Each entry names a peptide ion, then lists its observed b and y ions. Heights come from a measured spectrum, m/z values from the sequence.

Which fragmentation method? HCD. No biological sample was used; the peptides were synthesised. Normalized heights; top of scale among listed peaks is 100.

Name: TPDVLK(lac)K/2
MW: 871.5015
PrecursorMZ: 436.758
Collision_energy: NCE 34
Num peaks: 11
147.113 14 y1
199.108 13 b2
314.135 12 b3
347.229 62 y2
386.234 100 y6(2+)
413.203 6 b4
460.313 44 y3
526.287 2 b5
559.381 42 y4
674.408 91 y5
771.461 20 y6

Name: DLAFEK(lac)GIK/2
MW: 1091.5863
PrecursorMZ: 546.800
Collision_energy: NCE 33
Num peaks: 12
147.113 26 y1
229.118 60 b2
260.197 4 y2
300.155 16 b3
317.218 18 y3
397.226 5 y6(2+)
432.745 2 y7(2+)
517.334 23 y4
646.377 34 y5
793.445 62 y6
864.483 100 y7
946.488 1 b8

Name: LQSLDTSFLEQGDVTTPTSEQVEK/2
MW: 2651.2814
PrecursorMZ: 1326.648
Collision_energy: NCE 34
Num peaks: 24
147.113 5 y1
242.150 27 b2
276.155 6 y2
329.182 16 b3
375.224 8 y3
503.282 16 y4
557.293 4 b5
632.325 7 y5
658.341 4 b6
719.357 16 y6
820.405 7 y7
892.441 5 b8
917.457 100 y8
1018.505 25 y9
1119.553 29 y10
1134.568 2 b10
1218.621 12 y11
1333.648 6 y12
1390.670 26 y13
1518.728 8 y14
1647.771 11 y15
1760.855 8 y16
1907.923 3 y17
1994.955 3 y18

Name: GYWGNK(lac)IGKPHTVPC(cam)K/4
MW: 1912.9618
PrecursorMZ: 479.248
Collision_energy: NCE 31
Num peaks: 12
147.113 100 y1
221.092 49 b2
307.143 1 y2
407.171 15 b3
503.273 10 y13(3+)
504.265 36 b13(3+)
578.236 4 b5
741.371 4 y6
754.406 8 y13(2+)
755.894 1 b13(2+)
778.352 3 b6
804.420 2 b14(2+)

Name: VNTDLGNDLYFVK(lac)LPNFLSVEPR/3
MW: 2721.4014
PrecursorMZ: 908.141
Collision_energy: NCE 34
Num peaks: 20
175.119 10 y1
214.119 7 b2
272.172 38 y2
315.166 4 b3
401.214 5 y3
430.193 4 b4
500.283 4 y4
529.785 5 y9(2+)
587.315 18 y5
700.399 11 y6
829.369 5 b8
847.467 9 y7
942.453 4 b9
961.510 9 y8
1058.563 100 y9
1105.516 4 b10
1171.647 18 y10
1351.653 2 b12
1371.763 11 y11
1470.832 5 y12